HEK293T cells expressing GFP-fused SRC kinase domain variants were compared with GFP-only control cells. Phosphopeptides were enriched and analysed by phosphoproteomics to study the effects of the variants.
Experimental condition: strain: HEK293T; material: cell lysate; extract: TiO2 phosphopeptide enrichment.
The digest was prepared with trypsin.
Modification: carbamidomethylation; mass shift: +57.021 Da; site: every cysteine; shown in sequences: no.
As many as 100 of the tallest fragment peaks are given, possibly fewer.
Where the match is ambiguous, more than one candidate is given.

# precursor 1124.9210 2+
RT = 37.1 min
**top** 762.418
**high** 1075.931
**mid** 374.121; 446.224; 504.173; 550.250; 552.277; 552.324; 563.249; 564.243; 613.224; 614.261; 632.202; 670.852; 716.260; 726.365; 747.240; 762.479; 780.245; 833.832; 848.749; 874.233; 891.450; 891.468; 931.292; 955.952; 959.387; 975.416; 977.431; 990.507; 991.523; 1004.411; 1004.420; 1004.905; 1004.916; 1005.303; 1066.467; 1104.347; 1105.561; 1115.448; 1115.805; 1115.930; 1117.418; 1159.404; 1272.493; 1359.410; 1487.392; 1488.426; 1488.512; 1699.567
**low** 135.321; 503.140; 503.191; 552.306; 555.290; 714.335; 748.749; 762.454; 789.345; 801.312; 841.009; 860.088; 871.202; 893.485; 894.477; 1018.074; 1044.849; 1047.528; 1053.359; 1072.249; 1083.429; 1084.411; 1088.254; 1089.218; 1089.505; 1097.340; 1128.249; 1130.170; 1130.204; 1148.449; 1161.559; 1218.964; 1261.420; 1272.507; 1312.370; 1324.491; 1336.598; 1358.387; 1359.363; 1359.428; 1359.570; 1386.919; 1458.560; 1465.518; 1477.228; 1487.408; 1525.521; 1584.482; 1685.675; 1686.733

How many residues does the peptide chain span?
Peptide length = 18 residues.

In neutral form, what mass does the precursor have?
From (m/z − 1.00728) × 2 we get 2247.827 Da.

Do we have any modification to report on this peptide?
Modified: yes (phosphorylation on S7).

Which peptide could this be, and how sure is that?
DEEEEDS(+79.97)DDDVEPITEFR 99%

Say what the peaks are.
{"y6": 762.418, "precursor-98(2+)": 1075.931, "y4": 552.277, "y7": 891.450, "b5": 632.202, "b3": 374.121, "y9": 1105.561, "b6": 747.240, "precursor-18(2+)": 1115.930, "b8-98": 931.292, "y8": 990.507, "b11": 1358.387, "b13": 1584.482, "b12": 1487.408}

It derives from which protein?
Methylosome subunit pICln (CLNS1A, P54105), residues 96 to 113.

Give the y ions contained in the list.
y4, y6, y7, y8 and y9.